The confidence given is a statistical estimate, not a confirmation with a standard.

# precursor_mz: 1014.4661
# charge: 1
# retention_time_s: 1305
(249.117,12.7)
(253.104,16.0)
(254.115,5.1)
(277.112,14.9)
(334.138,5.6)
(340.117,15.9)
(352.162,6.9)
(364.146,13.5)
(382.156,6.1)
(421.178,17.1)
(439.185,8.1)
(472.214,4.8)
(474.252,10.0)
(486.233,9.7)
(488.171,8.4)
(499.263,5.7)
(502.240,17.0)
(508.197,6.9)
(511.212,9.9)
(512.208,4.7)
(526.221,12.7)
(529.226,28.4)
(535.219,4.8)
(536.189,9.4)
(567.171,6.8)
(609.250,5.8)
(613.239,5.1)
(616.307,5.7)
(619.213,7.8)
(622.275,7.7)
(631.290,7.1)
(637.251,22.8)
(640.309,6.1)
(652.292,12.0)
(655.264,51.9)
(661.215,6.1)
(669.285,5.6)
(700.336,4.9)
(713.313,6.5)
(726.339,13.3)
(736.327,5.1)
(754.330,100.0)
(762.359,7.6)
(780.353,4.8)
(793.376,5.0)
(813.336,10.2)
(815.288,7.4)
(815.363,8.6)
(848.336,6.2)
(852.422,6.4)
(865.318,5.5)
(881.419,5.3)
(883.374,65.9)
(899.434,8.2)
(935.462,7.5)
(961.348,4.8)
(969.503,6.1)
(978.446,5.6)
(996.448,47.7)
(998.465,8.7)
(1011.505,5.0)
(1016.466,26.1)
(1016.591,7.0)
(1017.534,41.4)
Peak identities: 762.359 = y7, 899.434 = y8 +H, 340.117 = b3 +DHS, 439.185 = b4 +V, 526.221 = b5 +S, 655.264 = b6 +E, 754.330 = b7 +V, 883.374 = b8 +E, 881.419 = y8-H2O, 421.178 = b4-H2O, 508.197 = b5-H2O, 637.251 = b6-H2O, 736.327 = b7-H2O, 726.339 = a7, 996.448 = precursor-H2O
Peptide: DHSVSEVEL [99%]
PTMs: none | Elemental formula: C42H67N11O18 | Precursor error: -7.6 ppm | Explained intensity: 47% | Protein: Putative RNA-binding protein 15B (RBM15B, Q8NDT2) | Organism: Homo sapiens | Precursor neutral mass: 1013.459 Da

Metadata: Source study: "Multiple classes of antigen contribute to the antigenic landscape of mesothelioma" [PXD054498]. Sample from Homo sapiens. Experimental condition: material: pleural effusion cells; clinical group: epithelioid malignant pleural mesothelioma; extract: HLA class I peptides (W6/32 immunoprecipitation). No enzymatic digestion preceded the measurement of these peptides. The experiment used Bruker Daltonics timsTOF series as its mass spectrometer.